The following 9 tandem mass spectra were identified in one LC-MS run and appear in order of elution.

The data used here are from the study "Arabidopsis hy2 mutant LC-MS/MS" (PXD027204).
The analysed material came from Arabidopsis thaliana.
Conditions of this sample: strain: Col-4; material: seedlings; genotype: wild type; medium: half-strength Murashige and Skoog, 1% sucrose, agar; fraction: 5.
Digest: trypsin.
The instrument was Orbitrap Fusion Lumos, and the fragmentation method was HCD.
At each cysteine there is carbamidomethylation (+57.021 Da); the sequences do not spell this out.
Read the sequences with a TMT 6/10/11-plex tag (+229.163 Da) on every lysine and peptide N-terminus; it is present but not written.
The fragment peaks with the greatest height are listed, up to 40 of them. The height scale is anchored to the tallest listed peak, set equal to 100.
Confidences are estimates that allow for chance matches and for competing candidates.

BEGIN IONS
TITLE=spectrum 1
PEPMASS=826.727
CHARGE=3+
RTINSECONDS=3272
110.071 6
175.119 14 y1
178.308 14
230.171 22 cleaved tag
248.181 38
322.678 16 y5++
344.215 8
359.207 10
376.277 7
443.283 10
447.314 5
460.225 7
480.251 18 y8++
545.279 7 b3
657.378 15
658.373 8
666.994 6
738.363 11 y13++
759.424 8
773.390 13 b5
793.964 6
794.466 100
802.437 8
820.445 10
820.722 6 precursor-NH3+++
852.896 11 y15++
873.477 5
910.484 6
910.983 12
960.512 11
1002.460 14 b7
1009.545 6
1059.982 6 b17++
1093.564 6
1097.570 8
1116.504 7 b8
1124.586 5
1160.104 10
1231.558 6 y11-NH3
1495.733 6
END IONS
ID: EGELDNDNLSSDLSDREPSR picked at isotope +1 [0.99]

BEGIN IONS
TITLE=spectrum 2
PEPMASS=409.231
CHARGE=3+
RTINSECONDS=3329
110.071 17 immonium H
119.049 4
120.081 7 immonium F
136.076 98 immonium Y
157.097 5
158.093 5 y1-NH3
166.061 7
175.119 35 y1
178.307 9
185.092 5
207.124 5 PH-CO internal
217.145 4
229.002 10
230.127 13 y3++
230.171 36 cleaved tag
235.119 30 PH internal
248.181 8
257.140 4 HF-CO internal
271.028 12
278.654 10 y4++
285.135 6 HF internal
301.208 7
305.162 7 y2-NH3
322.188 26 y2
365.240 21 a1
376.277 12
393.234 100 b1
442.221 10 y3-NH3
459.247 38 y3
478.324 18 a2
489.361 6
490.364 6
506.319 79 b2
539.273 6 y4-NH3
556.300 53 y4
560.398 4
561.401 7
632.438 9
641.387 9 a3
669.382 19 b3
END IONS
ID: YLYPHFR picked at isotope +1 [0.99]

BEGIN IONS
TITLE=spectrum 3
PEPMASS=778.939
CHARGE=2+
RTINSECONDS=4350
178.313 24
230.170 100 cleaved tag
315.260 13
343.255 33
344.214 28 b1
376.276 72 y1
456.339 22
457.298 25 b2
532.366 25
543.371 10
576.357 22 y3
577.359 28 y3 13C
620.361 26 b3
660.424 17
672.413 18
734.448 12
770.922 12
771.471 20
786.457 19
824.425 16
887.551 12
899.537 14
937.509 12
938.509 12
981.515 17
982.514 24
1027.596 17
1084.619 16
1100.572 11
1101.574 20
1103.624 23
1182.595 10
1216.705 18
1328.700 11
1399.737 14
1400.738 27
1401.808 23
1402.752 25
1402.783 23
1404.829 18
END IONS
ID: NLYIMDAEK picked at isotope +2 [0.98]

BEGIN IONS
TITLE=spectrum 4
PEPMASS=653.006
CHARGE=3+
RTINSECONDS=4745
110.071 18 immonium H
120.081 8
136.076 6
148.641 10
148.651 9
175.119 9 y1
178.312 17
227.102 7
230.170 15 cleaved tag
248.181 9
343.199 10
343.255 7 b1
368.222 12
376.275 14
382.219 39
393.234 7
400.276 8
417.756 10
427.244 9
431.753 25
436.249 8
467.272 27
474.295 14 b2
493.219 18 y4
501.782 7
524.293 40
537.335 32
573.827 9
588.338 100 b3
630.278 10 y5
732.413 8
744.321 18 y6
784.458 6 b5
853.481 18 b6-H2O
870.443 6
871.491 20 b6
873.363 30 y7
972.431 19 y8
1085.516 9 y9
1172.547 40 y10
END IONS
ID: LMNPVSLVENHSACR picked at isotope +1 [0.99]

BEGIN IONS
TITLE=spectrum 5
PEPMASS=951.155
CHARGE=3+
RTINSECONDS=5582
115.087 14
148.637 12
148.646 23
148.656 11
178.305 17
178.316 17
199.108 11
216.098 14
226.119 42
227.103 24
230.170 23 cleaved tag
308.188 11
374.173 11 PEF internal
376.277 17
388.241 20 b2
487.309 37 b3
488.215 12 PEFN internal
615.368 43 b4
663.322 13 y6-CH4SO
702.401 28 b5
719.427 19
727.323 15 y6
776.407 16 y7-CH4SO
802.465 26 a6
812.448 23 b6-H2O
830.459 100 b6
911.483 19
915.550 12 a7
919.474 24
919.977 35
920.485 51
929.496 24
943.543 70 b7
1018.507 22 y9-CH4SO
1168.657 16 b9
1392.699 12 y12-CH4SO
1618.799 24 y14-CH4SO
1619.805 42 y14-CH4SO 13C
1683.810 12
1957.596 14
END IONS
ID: ASVQSQLPQPEFNLNQLNGM(ox)FSR picked at isotope +1 [0.90]

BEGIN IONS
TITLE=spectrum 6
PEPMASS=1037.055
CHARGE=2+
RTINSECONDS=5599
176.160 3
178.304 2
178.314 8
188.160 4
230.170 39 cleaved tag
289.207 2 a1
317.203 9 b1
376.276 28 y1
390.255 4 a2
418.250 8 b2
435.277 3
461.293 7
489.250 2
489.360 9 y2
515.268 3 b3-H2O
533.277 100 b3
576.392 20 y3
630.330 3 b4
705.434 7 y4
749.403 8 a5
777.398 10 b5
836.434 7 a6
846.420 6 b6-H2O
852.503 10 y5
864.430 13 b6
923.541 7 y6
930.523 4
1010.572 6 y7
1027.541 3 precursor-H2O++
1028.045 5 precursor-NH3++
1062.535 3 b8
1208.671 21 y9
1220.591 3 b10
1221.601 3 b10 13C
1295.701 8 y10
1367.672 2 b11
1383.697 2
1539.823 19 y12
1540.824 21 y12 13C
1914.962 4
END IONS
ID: STDPFSPTSAFESLK picked at isotope +1 [0.99]

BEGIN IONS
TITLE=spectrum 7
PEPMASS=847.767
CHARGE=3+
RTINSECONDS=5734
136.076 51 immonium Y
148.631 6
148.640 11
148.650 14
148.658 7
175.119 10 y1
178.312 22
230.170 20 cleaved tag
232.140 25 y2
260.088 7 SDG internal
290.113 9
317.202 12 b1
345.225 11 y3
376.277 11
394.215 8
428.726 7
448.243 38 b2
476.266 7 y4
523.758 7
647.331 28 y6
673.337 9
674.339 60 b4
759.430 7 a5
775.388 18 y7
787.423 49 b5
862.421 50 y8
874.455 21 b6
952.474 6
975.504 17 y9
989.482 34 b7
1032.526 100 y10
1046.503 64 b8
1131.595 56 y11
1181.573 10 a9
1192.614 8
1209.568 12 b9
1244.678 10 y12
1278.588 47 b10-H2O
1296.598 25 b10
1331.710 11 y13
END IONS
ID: SMPELSDGYSIVGLSQGNMIGR picked at isotope +1 [0.99]

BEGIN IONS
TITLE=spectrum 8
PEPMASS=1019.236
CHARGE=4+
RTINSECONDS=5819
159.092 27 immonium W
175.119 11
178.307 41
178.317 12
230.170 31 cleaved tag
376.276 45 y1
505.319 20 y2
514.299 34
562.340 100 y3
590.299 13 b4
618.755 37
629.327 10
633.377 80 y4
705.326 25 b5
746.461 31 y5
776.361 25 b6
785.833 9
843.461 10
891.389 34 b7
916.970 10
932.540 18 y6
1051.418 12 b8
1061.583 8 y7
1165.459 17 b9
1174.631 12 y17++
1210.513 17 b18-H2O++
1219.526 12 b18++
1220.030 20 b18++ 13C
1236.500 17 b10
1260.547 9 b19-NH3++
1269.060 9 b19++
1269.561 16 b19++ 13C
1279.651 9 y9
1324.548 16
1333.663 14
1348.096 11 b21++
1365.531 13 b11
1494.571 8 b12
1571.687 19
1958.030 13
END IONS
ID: ASSDDADCNAEECAPEKEVGTVSMEWLAGEK picked at isotope +1 [0.99]

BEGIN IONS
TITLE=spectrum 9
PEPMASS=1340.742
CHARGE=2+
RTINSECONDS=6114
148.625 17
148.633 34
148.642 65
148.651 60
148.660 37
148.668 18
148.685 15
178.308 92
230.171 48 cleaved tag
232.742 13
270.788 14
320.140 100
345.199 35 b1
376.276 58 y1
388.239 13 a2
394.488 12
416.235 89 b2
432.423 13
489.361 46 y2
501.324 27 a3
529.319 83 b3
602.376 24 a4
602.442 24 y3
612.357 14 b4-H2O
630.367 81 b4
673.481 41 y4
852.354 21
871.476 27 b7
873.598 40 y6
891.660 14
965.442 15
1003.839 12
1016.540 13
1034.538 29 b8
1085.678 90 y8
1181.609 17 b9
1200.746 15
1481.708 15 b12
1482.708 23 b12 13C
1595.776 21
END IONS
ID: DAITPGSYFGNEIPDSIAIIK picked at isotope +1 [0.98]